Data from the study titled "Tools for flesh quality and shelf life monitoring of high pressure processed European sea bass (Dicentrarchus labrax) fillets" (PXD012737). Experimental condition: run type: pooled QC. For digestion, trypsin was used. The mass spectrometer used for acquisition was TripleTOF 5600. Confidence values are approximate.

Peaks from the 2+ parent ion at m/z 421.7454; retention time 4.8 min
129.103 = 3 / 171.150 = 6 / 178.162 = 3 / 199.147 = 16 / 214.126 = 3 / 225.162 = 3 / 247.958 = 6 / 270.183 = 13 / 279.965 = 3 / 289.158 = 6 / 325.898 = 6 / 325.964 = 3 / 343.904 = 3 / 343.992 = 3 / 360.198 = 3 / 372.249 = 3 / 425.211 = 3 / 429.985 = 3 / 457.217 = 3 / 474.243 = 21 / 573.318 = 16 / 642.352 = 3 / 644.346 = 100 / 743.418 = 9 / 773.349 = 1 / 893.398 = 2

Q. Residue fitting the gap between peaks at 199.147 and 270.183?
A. The gap equals 71.036 and corresponds to alanine (A), which has a residue mass of 71.037.

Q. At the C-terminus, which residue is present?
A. R = arginine.

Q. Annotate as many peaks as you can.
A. a2+ at 171.150, b2+ at 199.147, b3+ at 270.183, y3+ at 289.158, y4+ at 360.198, y5-NH3+ at 457.217, y5+ at 474.243, y6+ at 573.318, y7+ at 644.346, y8+ at 743.418

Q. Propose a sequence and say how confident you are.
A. VVAVNAGGR
Confidence: secure

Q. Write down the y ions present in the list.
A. y3, y4, y5, y6, y7 and y8.

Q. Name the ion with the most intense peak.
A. m/z 644.346 is labelled y7+, which refers to the last 7 residues (AVNAGGR), charge 1+.